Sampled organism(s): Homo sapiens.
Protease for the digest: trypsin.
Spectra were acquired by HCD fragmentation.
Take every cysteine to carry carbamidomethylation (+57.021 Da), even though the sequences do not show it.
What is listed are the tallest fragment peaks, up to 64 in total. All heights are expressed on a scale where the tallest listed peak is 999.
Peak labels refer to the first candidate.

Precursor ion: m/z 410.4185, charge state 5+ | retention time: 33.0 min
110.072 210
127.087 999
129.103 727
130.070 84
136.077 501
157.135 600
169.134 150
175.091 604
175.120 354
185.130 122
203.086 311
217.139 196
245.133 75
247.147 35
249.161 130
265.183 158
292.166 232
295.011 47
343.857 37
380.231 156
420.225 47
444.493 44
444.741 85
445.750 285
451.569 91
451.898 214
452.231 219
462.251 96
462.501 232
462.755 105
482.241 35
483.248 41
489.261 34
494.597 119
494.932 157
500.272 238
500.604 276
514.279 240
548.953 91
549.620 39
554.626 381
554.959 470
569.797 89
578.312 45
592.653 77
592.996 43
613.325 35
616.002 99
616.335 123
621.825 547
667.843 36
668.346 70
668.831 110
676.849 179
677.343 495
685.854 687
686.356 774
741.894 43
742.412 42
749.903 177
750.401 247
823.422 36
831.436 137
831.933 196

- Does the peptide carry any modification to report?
  No.

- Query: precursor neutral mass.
  Result 2047.056 Da; calc: (m/z − 1.00728) × 5.

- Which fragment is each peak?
  175.120  y1+
265.183  y4++
380.231  y6++
445.750  y7++
514.279  y8++
578.312  y9++
621.825  y10++
685.854  y11++
749.903  y12++
500.272  y12+++
831.436  y13++
554.626  y13+++
616.002  y15+++
203.086  b2+
569.797  y9-NH3++
676.849  y11-H2O++
677.343  y11-NH3++
175.091  a2+
157.135  AI-CO internal
185.130  AI internal
292.166  YK internal
420.225  YKQ internal
110.072  imm. H
136.077  imm. Y
500.604  y12+++ M+1
554.959  y13+++ M+1
616.335  y15+++ M+1
686.356  y11++ M+1
750.401  y12++ M+1
831.933  y13++ M+1

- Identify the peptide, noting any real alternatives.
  {"AMAIYKQSQHMTEVVRR": "99%"}

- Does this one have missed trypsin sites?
  The number of missed sites is 2: after K6 and R16.